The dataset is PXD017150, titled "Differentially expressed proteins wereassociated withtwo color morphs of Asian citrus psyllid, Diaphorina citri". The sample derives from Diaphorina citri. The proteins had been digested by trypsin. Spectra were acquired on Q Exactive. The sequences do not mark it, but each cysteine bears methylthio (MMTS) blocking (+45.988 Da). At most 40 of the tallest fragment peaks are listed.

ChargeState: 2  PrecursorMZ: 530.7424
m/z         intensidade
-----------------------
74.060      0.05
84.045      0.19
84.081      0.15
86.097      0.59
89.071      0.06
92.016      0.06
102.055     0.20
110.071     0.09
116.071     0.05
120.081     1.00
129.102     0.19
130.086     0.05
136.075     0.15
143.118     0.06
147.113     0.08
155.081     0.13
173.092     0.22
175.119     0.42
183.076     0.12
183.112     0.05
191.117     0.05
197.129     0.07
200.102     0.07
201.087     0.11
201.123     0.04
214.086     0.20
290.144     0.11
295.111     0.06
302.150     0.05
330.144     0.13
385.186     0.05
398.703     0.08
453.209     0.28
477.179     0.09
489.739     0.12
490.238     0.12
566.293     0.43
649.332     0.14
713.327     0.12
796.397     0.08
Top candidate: EAFM(ox)LYDR (0.99)
Formula: C47H69N11O15S | Error: +0.7 ppm | Explained intensity: 70%
Peak identities: 175.12 = y1 | 290.14 = y2 | 453.21 = y3 | 566.29 = y4 | 713.33 = y5 | 201.09 = b2 | 649.33 = y5-CH4SO | 796.40 = y6-CH4SO | 183.08 = b2-H2O | 330.14 = b3-H2O | 477.18 = b4-H2O | 102.06 = a1 | 173.09 = a2 | 295.11 = internal FM(ox) | 84.05 = imm. E-H2O | 86.10 = imm. L/I | 120.08 = imm. F | 136.08 = imm. Y